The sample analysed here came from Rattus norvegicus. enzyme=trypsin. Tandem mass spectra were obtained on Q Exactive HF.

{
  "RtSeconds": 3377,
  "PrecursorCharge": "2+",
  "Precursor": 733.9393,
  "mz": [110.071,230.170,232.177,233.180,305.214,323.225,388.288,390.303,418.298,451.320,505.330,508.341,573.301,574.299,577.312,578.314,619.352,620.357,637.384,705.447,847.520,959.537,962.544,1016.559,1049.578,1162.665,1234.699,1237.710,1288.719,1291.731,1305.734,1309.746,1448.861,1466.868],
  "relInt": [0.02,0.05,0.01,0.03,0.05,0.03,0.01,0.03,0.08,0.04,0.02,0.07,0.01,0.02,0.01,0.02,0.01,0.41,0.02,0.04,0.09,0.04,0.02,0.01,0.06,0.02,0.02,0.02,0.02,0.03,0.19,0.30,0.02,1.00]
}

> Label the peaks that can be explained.
y1 +K[TMTpro] 451.320 | y2 +G 508.341 | y3 +E 637.384 | y5 +IP 847.520 | y6 +D 962.544 | y7 +S 1049.578 | b1 +[TMTpro]-L 418.298 | b2 +S 505.330 | b3 +D 620.357 | b6 +IPE 959.537 | b7 +G 1016.559 | a1 390.303 | prec 1466.868 | tag ion 305.214

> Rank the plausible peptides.
* [TMTpro]-LSDIPEGK[TMTpro], probability 0.99

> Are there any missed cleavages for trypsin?
Count: 0.